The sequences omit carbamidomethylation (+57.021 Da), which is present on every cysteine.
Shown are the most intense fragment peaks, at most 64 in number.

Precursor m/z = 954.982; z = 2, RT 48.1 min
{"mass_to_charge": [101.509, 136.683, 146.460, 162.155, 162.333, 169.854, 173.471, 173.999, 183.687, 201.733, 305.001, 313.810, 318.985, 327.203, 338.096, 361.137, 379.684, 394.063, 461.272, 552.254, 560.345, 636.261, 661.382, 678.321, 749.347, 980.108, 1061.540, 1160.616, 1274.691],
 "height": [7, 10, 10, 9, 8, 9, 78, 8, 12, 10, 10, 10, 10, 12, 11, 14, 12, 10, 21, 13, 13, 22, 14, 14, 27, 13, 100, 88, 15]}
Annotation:
1061.54  y(10)
1160.62  y(11)
749.35  b(7)
636.26  b(6)
461.27  y(4)
361.14  b(4)
661.38  y(6)
560.35  y(5)
Best match: ASSDFQIVGDDLTVTNVK
Assignment confidence: fairly high, 90%
Calculated monoisotopic mass: 1907.9476 Da
Explained intensity: 51%
Bonds covered: 7 of 17
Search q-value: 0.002
Precursor neutral mass: 1907.949 Da
Order not fixed by the main ion series: A1-D4, F5-Q6, G9-L12, T15-K18

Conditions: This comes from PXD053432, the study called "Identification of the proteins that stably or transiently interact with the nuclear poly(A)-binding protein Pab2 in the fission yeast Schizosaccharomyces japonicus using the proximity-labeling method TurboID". Biological source: Schizosaccharomyces japonicus. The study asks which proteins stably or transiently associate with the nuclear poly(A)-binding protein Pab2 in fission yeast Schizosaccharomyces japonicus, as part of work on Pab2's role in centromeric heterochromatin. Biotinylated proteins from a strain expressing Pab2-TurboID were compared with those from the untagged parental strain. Conditions of this sample: material: vegetative cells; genotype: parental strain (untagged); treatment: no bait (parental control); extract: streptavidin enrichment of biotinylated proteins. The peptides come from proteins digested with trypsin. Fragmentation was carried out by HCD, with Orbitrap Fusion as the instrument.